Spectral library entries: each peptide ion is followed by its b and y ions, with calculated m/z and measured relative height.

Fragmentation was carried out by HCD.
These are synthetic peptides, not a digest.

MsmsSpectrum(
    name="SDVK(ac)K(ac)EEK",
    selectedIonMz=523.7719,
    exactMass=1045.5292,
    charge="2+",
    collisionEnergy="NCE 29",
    msms={
    147.113: (100, "y1"),
    203.066: (24, "b2"),
    276.155: (76, "y2"),
    302.135: (9, "b3"),
    373.208: (3, "y5^2"),
    405.198: (39, "y3"),
    422.742: (37, "y6^2"),
    472.240: (5, "b4"),
    480.256: (7, "y7^2"),
    575.304: (52, "y4"),
    642.346: (13, "b5"),
    745.409: (74, "y5"),
    771.388: (82, "b6"),
    844.477: (35, "y6"),
    900.431: (45, "b7")
}
)

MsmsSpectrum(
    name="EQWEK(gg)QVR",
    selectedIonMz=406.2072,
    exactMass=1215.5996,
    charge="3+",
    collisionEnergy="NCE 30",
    msms={
    175.119: (50, "y1"),
    258.108: (12, "b2"),
    274.187: (63, "y2"),
    322.696: (21, "y4^2"),
    387.217: (3, "y5^2"),
    402.246: (100, "y3"),
    408.188: (1, "b5^2"),
    444.188: (2, "b3"),
    480.257: (14, "y6^2"),
    573.230: (1, "b4"),
    644.384: (21, "y4"),
    773.426: (17, "y5")
}
)

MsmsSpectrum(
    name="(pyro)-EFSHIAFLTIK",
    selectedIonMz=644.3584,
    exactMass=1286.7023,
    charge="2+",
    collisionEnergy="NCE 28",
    msms={
    147.113: (76, "y1"),
    259.108: (2, "b2"),
    260.197: (43, "y2"),
    346.140: (2, "b3"),
    361.245: (36, "y3"),
    407.698: (1, "b7^2"),
    464.240: (3, "b8^2"),
    471.792: (47, "y8^2"),
    474.329: (18, "y4"),
    483.199: (100, "b4"),
    514.764: (10, "b9^2"),
    515.308: (22, "y9^2"),
    588.842: (1, "y10^2"),
    596.283: (62, "b5"),
    621.397: (28, "y5"),
    667.320: (49, "b6"),
    692.434: (100, "y6"),
    805.518: (41, "y7"),
    814.388: (32, "b7"),
    927.472: (24, "b8"),
    942.577: (3, "y8"),
    1028.520: (18, "b9"),
    1141.604: (2, "b10")
}
)

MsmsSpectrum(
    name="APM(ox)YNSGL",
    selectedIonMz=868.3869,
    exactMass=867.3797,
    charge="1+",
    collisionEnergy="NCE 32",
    msms={
    169.097: (52, "b2"),
    276.155: (20, "y3"),
    316.133: (68, "b3"),
    390.198: (22, "y4"),
    479.196: (92, "b4"),
    553.262: (31, "y5"),
    593.239: (83, "b5"),
    680.271: (45, "b6"),
    700.297: (15, "y6"),
    737.292: (11, "b7"),
    797.350: (100, "y7")
}
)

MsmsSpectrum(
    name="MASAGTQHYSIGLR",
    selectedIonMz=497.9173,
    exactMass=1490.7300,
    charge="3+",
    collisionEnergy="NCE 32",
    msms={
    175.119: (22, "y1"),
    203.085: (30, "b2"),
    288.203: (3, "y2"),
    290.117: (6, "b3"),
    345.224: (17, "y3"),
    423.235: (21, "y7^2"),
    458.309: (7, "y4"),
    487.264: (3, "y8^2"),
    537.788: (8, "y9^2"),
    545.341: (38, "y5"),
    566.299: (50, "y10^2"),
    601.817: (36, "y11^2"),
    645.333: (100, "y12^2"),
    680.852: (64, "y13^2"),
    708.404: (50, "y6"),
    845.463: (45, "y7"),
    973.521: (13, "y8"),
    1074.569: (3, "y9"),
    1131.591: (7, "y10"),
    1202.628: (1, "y11")
}
)

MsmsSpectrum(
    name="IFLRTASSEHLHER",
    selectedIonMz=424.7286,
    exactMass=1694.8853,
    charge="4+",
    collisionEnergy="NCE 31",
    msms={
    175.119: (25, "y1"),
    221.114: (4, "y3^2"),
    261.160: (4, "b2"),
    277.656: (5, "y4^2"),
    304.162: (10, "y2"),
    346.185: (27, "y5^2"),
    410.707: (2, "y6^2"),
    441.220: (57, "y3"),
    441.557: (2, "y11^3"),
    454.223: (3, "y7^2"),
    479.252: (47, "y12^3"),
    497.739: (5, "y8^2"),
    528.274: (100, "y13^3"),
    533.257: (2, "y9^2"),
    554.305: (47, "y4"),
    583.781: (5, "y10^2"),
    691.363: (12, "y5"),
    718.374: (3, "y12^2"),
    820.406: (2, "y6")
}
)